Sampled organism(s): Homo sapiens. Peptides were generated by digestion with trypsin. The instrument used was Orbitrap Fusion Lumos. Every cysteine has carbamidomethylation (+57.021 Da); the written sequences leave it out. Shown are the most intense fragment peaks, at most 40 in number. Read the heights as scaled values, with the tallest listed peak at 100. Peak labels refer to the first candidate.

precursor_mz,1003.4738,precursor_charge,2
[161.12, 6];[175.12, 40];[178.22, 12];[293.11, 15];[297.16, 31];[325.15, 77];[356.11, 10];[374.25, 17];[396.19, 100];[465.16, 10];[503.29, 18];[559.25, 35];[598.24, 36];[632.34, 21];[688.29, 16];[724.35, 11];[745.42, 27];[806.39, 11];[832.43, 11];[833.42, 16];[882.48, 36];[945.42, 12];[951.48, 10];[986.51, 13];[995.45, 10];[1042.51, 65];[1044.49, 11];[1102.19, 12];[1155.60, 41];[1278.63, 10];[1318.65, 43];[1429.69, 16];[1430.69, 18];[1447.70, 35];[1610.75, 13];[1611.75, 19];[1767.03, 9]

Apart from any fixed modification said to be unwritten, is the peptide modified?
Yes; cyclisation to pyroglutamate on the N-terminus.

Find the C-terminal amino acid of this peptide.
R, arginine.

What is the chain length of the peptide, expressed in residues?
16 residues.

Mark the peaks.
m/z 396.19: b(4)
m/z 325.15: b(3)
m/z 1042.51: y(8)
m/z 1318.65: y(10)
m/z 1155.60: y(9)
m/z 175.12: y(1)
m/z 882.48: y(7)
m/z 1447.70: y(11)
m/z 559.25: b(5)
m/z 297.16: a(3)
m/z 745.42: y(6)
m/z 632.34: y(5)
m/z 1611.75: y(12) iso1
m/z 503.29: y(4)
m/z 1430.69: y(11)-NH3
m/z 374.25: y(3)
m/z 688.29: b(6)
m/z 1429.69: y(11)-H2O
m/z 293.11: internal-YE
m/z 1610.75: y(12)
m/z 724.35: y(11)²⁺

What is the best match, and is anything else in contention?
1. [Gln->pyro-Glu]-QNVAYEYLCHLEEAKR - 99%

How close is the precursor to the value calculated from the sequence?
That is an error of -1.7 ppm, since the calculated m/z is 1003.4755.

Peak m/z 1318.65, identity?
What appears at m/z 1318.65 is y(10), namely the last 10 residues (YLCHLEEAKR), charge 1+.

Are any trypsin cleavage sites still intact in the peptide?
1, C-terminal to K15.